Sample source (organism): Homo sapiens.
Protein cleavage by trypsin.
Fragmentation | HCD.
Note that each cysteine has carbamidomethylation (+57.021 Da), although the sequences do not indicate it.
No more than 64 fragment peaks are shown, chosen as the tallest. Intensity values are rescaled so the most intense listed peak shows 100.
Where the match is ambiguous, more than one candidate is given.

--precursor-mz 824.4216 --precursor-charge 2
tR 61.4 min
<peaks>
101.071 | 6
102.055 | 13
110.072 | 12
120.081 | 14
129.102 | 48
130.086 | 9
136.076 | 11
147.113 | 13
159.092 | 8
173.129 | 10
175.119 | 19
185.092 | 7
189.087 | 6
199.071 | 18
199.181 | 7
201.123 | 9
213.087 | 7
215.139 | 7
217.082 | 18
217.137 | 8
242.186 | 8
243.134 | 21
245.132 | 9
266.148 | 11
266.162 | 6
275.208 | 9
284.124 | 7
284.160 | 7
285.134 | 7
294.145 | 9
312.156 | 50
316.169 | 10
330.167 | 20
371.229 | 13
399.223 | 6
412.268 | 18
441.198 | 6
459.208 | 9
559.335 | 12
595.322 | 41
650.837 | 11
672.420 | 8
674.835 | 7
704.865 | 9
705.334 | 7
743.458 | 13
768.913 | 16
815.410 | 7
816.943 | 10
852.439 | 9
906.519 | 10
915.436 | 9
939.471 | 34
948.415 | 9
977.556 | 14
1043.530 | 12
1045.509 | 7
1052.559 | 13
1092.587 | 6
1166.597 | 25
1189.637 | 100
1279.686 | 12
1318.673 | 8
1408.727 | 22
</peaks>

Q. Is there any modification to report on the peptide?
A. No, none.

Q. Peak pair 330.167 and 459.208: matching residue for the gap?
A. A residue mass of 129.043, that of glutamate (E), matches the observed gap of 129.041.

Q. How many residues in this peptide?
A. It contains 14 residues.

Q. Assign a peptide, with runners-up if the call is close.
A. ESLEPDAYALFHKK
Certainty: almost certain

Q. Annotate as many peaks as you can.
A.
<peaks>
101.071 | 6 ?
102.055 | 13 a(1)
110.072 | 12 Imm-H
120.081 | 14 Imm-F
129.102 | 48 y(1)-H2O
130.086 | 9 y(1)-NH3
136.076 | 11 Imm-Y
147.113 | 13 y(1)
159.092 | 8 ?
173.129 | 10 int. SL-CO
175.119 | 19 ?
185.092 | 7 int. PD-CO
189.087 | 6 a(2)
199.071 | 18 b(2)-H2O
199.181 | 7 ?
201.123 | 9 int. SL
213.087 | 7 int. PD
215.139 | 7 int. LE-CO
217.082 | 18 b(2)
217.137 | 8 ?
242.186 | 8 ?
243.134 | 21 int. LE
245.132 | 9 ?
266.148 | 11 ?
266.162 | 6 int. HK
275.208 | 9 y(2)
284.124 | 7 int. PDA
284.160 | 7 ?
285.134 | 7 int. FH
294.145 | 9 ?
312.156 | 50 b(3)-H2O
316.169 | 10 ?
330.167 | 20 b(3)
371.229 | 13 ?
399.223 | 6 ?
412.268 | 18 y(3)
441.198 | 6 b(4)-H2O
459.208 | 9 b(4)
559.335 | 12 y(4)
595.322 | 41 y(10)++
650.837 | 11 y(11)-H2O++
672.420 | 8 y(5)
674.835 | 7 ?
704.865 | 9 ?
705.334 | 7 ?
743.458 | 13 y(6)
768.913 | 16 ?
815.410 | 7 prec-H2O++
816.943 | 10 ?
852.439 | 9 ?
906.519 | 10 y(7)
915.436 | 9 ?
939.471 | 34 ?
948.415 | 9 ?
977.556 | 14 y(8)
1043.530 | 12 ?
1045.509 | 7 ?
1052.559 | 13 ?
1092.587 | 6 y(9)
1166.597 | 25 ?
1189.637 | 100 y(10)
1279.686 | 12 ?
1318.673 | 8 y(11)
1408.727 | 22 ?
</peaks>